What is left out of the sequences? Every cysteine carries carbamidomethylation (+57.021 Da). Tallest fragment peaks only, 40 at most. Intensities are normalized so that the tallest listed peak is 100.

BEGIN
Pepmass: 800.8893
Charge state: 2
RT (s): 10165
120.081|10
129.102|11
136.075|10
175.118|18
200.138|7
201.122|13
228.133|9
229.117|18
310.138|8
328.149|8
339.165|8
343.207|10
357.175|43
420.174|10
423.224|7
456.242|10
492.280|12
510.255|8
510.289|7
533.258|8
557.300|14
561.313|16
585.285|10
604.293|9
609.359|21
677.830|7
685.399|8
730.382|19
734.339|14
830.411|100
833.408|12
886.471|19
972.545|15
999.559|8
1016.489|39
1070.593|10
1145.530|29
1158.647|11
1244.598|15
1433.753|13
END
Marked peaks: imm. F at 120.081, y1 at 175.118, int QV-CO at 200.138, a2 at 201.122, int QV at 228.133, b2 at 229.117, b3-H2O at 339.165, y3 at 343.207, b3 at 357.175, b4 at 456.242, y5 at 561.313, b5 at 585.285, y12-H2O^2 at 677.830, y8 at 830.411, y9 at 1016.489, y10 at 1145.530, y11 at 1244.598
ID: VEQVEWPGDFAPAR
Est. probability: 99%
Mass error: -2.6 ppm | Share of listed intensity explained: 58% | Cleavages seen: 8 of 13 | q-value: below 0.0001 | Order taken from the database: V1-E2, P7-D9, F10-A11, P12-A13

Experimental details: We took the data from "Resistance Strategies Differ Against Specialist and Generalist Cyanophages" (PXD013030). Digestion: trypsin. The mass spectrometer used was Q Exactive, with HCD as the fragmentation method.